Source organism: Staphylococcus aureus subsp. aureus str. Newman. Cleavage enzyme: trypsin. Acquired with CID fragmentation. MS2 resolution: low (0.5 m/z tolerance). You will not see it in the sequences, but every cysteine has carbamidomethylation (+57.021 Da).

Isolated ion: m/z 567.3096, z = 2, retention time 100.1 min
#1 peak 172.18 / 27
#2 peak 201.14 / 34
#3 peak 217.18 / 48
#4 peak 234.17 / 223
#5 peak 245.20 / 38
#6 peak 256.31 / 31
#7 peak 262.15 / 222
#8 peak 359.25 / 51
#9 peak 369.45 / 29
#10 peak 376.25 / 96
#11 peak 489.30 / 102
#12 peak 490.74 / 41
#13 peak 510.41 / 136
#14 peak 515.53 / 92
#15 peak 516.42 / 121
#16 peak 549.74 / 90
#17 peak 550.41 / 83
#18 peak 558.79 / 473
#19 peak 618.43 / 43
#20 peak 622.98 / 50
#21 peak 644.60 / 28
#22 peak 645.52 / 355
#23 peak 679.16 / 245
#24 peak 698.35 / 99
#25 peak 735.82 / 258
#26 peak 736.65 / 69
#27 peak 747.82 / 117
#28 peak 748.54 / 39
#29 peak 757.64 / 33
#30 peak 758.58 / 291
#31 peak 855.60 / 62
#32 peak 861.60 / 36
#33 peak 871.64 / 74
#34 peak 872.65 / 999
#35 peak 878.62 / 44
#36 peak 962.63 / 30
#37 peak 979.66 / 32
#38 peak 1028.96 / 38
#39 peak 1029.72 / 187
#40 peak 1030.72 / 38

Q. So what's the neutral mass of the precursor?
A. In daltons, 1132.605, from (m/z − 1.00728) × 2.

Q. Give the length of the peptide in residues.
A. The peptide is 9 residues long.

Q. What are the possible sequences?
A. {"NFNIEFITK[+8.0142]": 0.99}

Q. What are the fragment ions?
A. 256.31 (y2), 369.45 (y3), 516.42 (y4), 645.52 (y5), 758.58 (y6), 872.65 (y7), 510.41 (y8^2+), 262.15 (b2), 376.25 (b3), 489.30 (b4), 618.43 (b5), 878.62 (b7), 979.66 (b8), 855.60 (y7-NH3), 245.20 (b2-NH3), 359.25 (b3-NH3), 748.54 (b6-NH3), 861.60 (b7-NH3), 962.63 (b8-NH3), 234.17 (a2), 558.79 (p-H2O^2+)